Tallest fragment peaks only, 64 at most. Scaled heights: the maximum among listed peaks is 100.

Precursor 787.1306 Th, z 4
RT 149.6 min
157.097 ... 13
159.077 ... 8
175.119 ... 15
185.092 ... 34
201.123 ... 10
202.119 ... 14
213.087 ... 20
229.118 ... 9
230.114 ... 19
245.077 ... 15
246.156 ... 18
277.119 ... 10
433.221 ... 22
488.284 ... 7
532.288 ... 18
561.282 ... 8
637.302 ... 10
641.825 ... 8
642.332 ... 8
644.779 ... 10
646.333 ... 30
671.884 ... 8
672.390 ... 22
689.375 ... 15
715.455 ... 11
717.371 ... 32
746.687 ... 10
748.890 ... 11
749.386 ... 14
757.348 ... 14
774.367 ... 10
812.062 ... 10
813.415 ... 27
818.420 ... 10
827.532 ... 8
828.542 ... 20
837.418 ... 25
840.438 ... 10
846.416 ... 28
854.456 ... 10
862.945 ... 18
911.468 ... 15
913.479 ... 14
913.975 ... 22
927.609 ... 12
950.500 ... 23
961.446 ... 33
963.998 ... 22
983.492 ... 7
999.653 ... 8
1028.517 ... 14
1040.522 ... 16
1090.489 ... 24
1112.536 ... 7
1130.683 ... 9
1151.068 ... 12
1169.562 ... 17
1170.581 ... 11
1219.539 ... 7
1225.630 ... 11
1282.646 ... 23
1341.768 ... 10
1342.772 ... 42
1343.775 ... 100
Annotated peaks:
y(1)+ 175.119
y(6)+ 840.438
y(7)+ 911.468
y(8)+ 1040.522
y(9)+ 1169.562
y(10)+ 1282.646
y(10)++ 641.825
y(12)++ 748.890
y(13)++ 813.415
y(14)++ 862.945
y(15)++ 913.479
y(16)++ 963.998
y(17)++ 1028.517
b(3)+ 433.221
b(4)+ 532.288
b(5)+ 646.333
b(6)+ 717.371
b(7)+ 846.416
b(8)+ 961.446
b(9)+ 1090.489
b(10)+ 1219.539
y(11)-H2O++ 689.375
a(7)+ 818.420
y(10)++ iso1 642.332
y(12)++ iso1 749.386
y(15)++ iso1 913.975
Potential peptides:
1. RFEVNAEDEETTVETILEEATQEIH(cam)R	60%
2. RFEVNAEDEETTVETILEEATQE(cam)IHR	15%
3. other	25%

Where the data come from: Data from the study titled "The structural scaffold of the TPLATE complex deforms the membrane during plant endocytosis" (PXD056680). Sample origin: Arabidopsis thaliana. Enzymatic digestion was performed using trypsin.